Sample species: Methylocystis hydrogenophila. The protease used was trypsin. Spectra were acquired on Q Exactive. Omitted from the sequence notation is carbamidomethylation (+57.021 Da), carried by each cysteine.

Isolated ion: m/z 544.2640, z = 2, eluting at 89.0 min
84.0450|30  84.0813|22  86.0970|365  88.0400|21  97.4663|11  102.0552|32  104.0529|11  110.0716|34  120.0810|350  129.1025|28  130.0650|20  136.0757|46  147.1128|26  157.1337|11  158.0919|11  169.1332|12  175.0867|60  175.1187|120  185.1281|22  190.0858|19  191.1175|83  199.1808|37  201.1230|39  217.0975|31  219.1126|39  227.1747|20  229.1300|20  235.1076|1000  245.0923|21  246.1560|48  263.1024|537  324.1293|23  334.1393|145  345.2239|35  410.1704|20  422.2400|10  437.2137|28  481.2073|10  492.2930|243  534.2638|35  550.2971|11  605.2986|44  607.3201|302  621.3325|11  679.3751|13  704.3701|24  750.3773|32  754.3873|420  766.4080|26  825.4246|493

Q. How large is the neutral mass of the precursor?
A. Applying (m/z − 1.00728) × 2 yields 1086.513 Da.

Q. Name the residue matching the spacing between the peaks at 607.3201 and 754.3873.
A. With a residue mass of 147.0684, phenylalanine (F) matches the gap of 147.0672.

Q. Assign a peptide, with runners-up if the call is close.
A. {"DFAFDFVAR": 0.99}

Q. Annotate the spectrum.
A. [(88.0400, "a1"), (120.0810, "immonium F"), (158.0919, "y1-NH3"), (175.1187, "y1"), (191.1175, "int(FA-CO)"), (219.1126, "int(FA)"), (229.1300, "y2-NH3"), (235.1076, "a2"), (245.0923, "b2-H2O"), (246.1560, "y2"), (263.1024, "b2"), (334.1393, "b3"), (345.2239, "y3"), (410.1704, "int(FDF)"), (481.2073, "b4"), (492.2930, "y4"), (607.3201, "y5"), (754.3873, "y6"), (825.4246, "y7")]

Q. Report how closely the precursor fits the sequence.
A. m/z calculated: 544.2640. Resulting error: 0.0 ppm.

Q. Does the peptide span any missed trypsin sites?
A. Missed sites: 0.

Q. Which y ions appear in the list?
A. y1, y2, y3, y4, y5, y6 and y7.